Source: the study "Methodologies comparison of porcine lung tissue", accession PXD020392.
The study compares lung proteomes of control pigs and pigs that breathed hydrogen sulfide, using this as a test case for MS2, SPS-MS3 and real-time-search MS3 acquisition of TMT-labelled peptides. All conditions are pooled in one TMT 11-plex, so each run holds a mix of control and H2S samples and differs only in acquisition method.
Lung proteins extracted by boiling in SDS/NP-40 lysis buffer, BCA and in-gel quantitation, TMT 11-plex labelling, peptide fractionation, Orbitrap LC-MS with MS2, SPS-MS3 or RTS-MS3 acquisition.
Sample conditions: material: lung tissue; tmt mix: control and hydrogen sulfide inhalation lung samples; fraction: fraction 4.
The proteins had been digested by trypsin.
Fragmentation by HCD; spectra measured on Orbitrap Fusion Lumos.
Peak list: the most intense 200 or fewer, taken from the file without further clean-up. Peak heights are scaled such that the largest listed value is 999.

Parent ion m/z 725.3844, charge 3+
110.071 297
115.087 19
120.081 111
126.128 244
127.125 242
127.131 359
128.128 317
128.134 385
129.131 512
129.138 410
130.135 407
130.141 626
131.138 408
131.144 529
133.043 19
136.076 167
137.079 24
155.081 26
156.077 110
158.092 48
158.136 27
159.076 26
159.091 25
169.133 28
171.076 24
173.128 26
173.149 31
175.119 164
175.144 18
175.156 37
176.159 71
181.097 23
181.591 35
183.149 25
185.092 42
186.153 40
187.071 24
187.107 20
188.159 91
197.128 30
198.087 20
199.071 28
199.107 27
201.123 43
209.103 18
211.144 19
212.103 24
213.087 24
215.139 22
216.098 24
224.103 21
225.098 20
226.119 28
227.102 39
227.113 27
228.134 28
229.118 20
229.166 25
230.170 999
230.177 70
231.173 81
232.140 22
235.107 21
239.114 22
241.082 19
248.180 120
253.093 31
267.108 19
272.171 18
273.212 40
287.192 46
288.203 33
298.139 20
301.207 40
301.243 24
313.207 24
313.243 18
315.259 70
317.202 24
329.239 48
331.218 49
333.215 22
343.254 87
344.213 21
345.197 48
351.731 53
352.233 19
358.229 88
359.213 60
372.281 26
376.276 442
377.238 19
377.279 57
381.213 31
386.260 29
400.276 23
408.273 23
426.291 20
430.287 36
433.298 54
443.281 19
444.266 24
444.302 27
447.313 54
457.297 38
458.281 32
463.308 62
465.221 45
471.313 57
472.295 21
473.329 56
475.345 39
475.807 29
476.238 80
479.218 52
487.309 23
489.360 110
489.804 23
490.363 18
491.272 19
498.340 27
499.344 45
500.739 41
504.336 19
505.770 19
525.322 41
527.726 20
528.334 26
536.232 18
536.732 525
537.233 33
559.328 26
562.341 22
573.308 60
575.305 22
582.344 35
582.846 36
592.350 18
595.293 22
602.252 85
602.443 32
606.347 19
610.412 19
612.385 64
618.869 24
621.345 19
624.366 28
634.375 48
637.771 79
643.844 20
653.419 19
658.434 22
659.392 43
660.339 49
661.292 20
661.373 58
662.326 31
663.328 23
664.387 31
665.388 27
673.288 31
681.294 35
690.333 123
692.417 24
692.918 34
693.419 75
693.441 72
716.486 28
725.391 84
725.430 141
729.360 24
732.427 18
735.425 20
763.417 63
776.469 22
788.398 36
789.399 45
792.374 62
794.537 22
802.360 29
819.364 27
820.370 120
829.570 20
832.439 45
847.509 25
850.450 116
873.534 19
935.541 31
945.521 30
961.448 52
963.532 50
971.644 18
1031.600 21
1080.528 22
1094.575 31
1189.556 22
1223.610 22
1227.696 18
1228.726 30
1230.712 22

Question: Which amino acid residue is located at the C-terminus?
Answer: K (lysine).

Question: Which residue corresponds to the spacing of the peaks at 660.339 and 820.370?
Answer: The observed gap, 160.031, agrees with the residue mass of cysteine (C) with carbamidomethylation, 160.031.

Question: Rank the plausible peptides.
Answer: (tmt)-DVESC(cam)HDMAALNILK(tmt) 99%

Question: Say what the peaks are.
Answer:
y1: 376.276
y2: 489.360
y3: 602.443
y4: 716.486
y5: 829.570
y7: 971.644
b1: 345.197
b2: 444.266
b3: 573.308
b4: 660.339
b5: 820.370
b6++: 479.218
b7++: 536.732
b8++: 602.252
b9++: 637.771
b10++: 673.288
b5-H2O: 802.360
b7-H2O++: 527.726
a1: 317.202
a5: 792.374
imm. H: 110.071
imm. C(cam): 133.043
tag ion: 230.170
tag reporter: 126.128
tag reporter: 127.125
tag reporter: 127.131
tag reporter: 128.128
tag reporter: 128.134
tag reporter: 129.131
tag reporter: 129.138
tag reporter: 130.135
tag reporter: 130.141
tag reporter: 131.138
tag reporter: 131.144
tag ion isotope: 231.173
y1 isotope: 377.279
y2 isotope: 490.363
b7++ isotope: 537.233

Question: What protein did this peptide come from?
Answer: Double-stranded RNA-binding protein Staufen homolog 1 (STAU1, A0A8D1FYP1), residues 647 to 661.